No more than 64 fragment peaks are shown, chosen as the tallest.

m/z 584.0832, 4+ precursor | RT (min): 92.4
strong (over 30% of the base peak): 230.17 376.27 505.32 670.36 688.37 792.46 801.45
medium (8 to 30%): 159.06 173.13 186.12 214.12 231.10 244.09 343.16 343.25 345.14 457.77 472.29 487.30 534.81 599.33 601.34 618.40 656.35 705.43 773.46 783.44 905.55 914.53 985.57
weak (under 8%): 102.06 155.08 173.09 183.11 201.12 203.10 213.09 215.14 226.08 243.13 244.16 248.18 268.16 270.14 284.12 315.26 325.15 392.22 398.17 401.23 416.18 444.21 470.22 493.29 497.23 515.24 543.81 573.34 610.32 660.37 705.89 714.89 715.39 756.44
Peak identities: 102.06 immonium E, 155.08 internal AT-H2O, 173.09 internal AT, 173.13 internal SL-CO, 183.11 internal SL-H2O, 186.12 internal NV-CO, 201.12 internal SL, 203.10 internal TE-CO, 213.09 internal TE-H2O, 214.12 internal NV, 215.14 internal LE-CO, 226.08 internal EN-H2O, 230.17 tag ion, 231.10 internal TE, 243.13 internal LE, 244.09 internal EN, 244.16 y2-H2O++, 315.26 a1+, 325.15 internal ENV-H2O, 343.16 internal ENV, 343.25 b1+, 345.14 internal TEN, 376.27 y1+, 416.18 internal ATEN, 444.21 internal TENV, 472.29 b2+, 487.30 y2-H2O+, 505.32 y2+, 573.34 a3+, 601.34 b3+, 618.40 y3+, 660.37 a4+, 670.36 b4-H2O+, 688.37 b4+, 705.43 y4+, 773.46 a5+, 783.44 b5-H2O+, 792.46 y5+, 801.45 b5+, 905.55 y6+, 914.53 b6+, 985.57 b7+
Rank 1: (tmt)-LEESLLATENVISSLEK(tmt)
Confidence: confident
PTMs: a TMT 6/10/11-plex tag on the N-terminus and a TMT 6/10/11-plex tag on K17 | Formula: C97[13C]8H179N21[15N]2O35 | Calculated mass: 2332.3143 Da | Precursor mass error: -4.5 ppm | Intensity explained: 85% | Bonds covered: 13 of 16 | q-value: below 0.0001 | Protein: Kinesin-like protein KIF15 (Kif15, Q6P9L6) | Observed mass: 2332.304 Da

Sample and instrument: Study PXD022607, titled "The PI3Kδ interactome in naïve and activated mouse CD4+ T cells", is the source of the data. Taxon: Mus musculus. The sample: material: CD4+ T cell blasts; extract: streptavidin affinity purification; mixed: p110δ-AviTag vs control pull-down, unstimulated vs TCR-stimulated. The proteins underwent trypsin digestion. Acquired on Q Exactive Plus with HCD.